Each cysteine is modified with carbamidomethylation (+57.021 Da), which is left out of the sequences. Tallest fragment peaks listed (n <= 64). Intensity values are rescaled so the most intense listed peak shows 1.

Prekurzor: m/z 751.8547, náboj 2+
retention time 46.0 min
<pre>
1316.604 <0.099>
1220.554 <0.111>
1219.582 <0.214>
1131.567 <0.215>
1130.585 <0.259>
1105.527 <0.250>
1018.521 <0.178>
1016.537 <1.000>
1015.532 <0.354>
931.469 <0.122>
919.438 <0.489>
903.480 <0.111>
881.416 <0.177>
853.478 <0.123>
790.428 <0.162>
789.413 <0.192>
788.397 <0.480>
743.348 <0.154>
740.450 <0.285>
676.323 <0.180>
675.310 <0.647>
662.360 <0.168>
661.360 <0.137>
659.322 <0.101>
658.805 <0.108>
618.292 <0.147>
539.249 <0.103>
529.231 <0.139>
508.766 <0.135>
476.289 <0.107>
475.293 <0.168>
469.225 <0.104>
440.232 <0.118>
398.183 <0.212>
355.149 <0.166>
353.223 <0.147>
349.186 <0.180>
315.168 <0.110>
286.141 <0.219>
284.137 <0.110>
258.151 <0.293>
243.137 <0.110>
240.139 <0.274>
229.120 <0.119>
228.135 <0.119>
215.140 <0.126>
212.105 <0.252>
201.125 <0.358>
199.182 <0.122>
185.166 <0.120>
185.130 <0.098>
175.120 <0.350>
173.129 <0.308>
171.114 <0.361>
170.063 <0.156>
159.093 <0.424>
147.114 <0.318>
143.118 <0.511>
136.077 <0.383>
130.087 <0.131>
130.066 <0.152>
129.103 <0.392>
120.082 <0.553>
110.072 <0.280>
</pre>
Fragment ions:
  175.120 y1
  349.186 y3
  618.292 y6
  675.310 y7
  788.397 y8
  919.438 y9
  1105.527 y10
  1219.582 y11
  1316.604 y12
  658.805 y12 2+
  284.137 b2
  398.183 b3
  743.348 precursor-NH3 2+
  212.105 internal-GGP
  228.135 internal-IGG
  159.093 Imm-W
Top hit: WPNWMIGGPDSSR
Confidence in the match: 0.99
Lower-ranked matches: none close
Bonds covered: 9 of 12; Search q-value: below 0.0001; From protein: Amino acid transporter heavy chain SLC3A1 (SLC3A1, Q07837); Precursor neutral mass: 1501.695 Da

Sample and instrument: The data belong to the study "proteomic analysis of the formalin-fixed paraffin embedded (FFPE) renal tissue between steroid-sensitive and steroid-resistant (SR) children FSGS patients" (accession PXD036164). Sample organism: Homo sapiens. The sample: material: kidney biopsy, formalin-fixed paraffin-embedded; clinical group: focal segmental glomerulosclerosis (children). The protease used was trypsin. The mass spectrometer used was Q Exactive HF, with HCD as the fragmentation method.